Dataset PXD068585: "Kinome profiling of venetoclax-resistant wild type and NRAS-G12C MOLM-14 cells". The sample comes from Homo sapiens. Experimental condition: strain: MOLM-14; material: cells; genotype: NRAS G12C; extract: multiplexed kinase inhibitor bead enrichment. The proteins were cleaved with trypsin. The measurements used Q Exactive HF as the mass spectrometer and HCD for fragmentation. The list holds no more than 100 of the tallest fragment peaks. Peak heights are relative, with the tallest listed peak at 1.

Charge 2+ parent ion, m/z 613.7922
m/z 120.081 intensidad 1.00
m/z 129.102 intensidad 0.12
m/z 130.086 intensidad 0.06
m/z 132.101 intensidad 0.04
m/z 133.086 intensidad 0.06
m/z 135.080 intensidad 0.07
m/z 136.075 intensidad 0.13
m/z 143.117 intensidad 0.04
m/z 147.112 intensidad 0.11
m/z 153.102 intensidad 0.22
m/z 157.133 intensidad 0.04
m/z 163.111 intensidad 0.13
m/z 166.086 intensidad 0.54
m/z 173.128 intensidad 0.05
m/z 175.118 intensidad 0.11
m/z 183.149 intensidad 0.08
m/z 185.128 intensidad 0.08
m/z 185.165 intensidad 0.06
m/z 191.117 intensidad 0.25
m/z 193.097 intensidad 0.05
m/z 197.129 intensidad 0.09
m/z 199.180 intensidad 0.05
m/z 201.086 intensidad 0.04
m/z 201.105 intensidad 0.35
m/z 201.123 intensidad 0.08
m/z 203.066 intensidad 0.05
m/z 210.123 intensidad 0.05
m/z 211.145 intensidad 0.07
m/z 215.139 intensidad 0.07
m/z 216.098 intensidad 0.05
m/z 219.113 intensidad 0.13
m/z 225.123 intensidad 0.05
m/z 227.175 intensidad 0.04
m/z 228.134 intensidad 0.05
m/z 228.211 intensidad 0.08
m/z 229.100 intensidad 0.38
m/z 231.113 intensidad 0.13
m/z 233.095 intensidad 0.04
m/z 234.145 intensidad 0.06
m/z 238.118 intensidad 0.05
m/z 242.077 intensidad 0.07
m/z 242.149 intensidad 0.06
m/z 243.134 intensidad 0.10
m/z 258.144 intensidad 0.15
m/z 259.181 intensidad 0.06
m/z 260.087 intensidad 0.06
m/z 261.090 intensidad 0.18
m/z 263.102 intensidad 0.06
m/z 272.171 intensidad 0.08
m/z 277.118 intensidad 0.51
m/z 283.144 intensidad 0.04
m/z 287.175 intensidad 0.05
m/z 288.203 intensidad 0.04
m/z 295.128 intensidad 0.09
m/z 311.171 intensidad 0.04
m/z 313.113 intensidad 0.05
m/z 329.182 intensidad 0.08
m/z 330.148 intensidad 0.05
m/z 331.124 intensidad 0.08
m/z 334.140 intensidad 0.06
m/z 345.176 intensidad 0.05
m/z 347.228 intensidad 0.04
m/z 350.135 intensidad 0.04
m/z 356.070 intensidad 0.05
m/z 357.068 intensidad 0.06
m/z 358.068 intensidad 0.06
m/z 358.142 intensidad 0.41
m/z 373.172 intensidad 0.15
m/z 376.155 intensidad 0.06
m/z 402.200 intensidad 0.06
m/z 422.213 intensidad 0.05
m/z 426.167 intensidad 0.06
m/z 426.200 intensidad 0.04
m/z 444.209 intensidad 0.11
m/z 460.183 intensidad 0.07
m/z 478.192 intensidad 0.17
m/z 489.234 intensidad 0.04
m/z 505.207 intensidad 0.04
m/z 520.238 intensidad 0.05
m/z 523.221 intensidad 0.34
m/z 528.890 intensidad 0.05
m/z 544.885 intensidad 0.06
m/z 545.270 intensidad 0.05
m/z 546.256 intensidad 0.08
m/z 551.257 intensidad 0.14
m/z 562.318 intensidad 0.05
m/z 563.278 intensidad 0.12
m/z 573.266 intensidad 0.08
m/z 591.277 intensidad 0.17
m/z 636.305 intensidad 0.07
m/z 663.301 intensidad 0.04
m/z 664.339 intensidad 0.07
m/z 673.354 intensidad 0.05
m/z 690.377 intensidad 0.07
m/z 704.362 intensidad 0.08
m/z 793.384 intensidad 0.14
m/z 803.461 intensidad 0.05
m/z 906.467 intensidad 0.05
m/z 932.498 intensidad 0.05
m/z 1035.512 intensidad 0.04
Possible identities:
1. AFDSGIIPMEF, probability 0.99
Modified residues: none | Chemical formula: C57H83N11O17S | Mass error: +0.8 ppm | Share of listed intensity explained: 44% | Source protein: ATP-citrate synthase (ACLY, P53396) | Cleavage: one end was not made by the enzyme | Order taken from the database: A1-F2, S4-G5
Annotated peaks: imm F = 120.081; y1 = 166.086; a2 = 191.117; b2 = 219.113; int(DSG-H2O) = 242.077; int(SGI) = 258.144; int(DSG) = 260.087; y2-H2O = 277.118; y2 = 295.128; b3 = 334.140; int(FDS) = 350.135; int(PME) = 358.142; int(DSGI) = 373.172; y3 = 426.167; b5-H2O = 460.183; b5 = 478.192; y4-H2O = 505.207; y4 = 523.221; a6 = 563.278; b6-H2O = 573.266; b6 = 591.277; y5 = 636.305; b7 = 704.362